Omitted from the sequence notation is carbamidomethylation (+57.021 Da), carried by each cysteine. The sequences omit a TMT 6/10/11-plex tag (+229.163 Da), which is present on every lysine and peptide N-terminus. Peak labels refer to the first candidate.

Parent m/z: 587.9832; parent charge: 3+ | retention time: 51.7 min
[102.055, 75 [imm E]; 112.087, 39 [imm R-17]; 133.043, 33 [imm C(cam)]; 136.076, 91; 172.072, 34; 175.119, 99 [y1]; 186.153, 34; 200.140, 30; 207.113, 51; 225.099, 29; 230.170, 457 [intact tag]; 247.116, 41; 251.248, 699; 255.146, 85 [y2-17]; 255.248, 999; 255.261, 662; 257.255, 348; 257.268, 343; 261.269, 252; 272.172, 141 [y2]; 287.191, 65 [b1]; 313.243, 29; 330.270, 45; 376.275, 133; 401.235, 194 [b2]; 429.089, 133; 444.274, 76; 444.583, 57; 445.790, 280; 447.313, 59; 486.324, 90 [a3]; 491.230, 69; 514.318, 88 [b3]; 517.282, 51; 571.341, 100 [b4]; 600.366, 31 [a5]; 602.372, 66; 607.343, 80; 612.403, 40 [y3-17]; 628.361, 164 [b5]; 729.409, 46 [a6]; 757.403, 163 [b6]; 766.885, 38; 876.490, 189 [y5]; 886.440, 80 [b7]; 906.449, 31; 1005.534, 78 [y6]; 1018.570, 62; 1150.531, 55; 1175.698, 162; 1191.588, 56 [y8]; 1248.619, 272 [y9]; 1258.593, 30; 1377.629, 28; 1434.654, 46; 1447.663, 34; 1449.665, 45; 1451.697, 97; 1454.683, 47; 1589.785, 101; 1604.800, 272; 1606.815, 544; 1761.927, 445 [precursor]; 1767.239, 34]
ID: GNIGGEESCKPR
Est. probability: 0.99
Calculated monoisotopic mass: 1760.9245 Da; Share of listed intensity explained: 32%; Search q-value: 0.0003; Precursor neutral mass: 1760.928 Da

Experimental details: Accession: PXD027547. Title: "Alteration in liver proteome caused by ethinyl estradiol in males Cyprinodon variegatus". Biological source: Cyprinodon variegatus. Sample conditions: run type: fraction series; material: liver; sex: male; TMT mix: 5 ethinyl estradiol 100 ng/L pools and 5 solvent control (DMSO) pools; time: 7 days exposure. Proteins were proteolysed with trypsin. Note that the instrument was LTQ Orbitrap Elite.